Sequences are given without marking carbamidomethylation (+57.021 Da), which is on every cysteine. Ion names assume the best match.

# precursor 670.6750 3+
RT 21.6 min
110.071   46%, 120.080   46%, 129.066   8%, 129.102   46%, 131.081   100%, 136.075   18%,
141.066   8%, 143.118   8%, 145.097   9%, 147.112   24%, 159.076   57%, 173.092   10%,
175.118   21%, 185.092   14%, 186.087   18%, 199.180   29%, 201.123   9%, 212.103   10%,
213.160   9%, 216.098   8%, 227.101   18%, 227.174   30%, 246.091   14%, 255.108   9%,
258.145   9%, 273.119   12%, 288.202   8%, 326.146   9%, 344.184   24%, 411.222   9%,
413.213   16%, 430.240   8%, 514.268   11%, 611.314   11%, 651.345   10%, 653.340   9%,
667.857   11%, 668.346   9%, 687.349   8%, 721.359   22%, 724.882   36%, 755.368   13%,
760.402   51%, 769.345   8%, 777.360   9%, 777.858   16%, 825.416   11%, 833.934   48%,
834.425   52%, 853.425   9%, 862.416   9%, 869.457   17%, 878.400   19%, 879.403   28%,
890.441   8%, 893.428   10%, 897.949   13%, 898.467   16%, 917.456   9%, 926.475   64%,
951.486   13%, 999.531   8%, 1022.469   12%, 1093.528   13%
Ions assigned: y1 +K = 147.112, y3 +HE = 413.213, y5 +PT = 611.314, y7 +SG = 755.368, y9 +PV = 951.486, y12++ +INR = 667.857, y13++ +N = 724.882, y14++ +A = 760.402, y15++ +F = 833.934, y16++ +A = 869.457, y18++ +GG = 926.475, b2 +SA = 159.076, b3 +G = 216.098, b4 +G = 273.119, y1-H2O = 129.102, y2-H2O = 258.145, y15-NH3++ = 825.416, b2-H2O = 141.066, b4-H2O = 255.108, b5-H2O = 326.146, a2 = 131.081, internal AG = 129.066, internal AN = 186.087, immonium H = 110.071, immonium F = 120.080
Shortlist:
  SAGGAFANINRPVSGPTHEK (almost certain, 99%)
Elemental formula: C86H136N28O28
Share of listed intensity explained: 56%
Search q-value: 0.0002
Order taken from the database: S1-A2, I9-R11, P12-V13, S14-G15, P16-T17, H18-E19

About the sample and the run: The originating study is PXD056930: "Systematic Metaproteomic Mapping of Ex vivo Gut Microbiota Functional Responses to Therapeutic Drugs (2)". The sample: organism: human gut metagenome; material: feces (ex vivo cultured gut microbiota). The proteins underwent trypsin digestion. These are HCD spectra acquired on Orbitrap Exploris 480.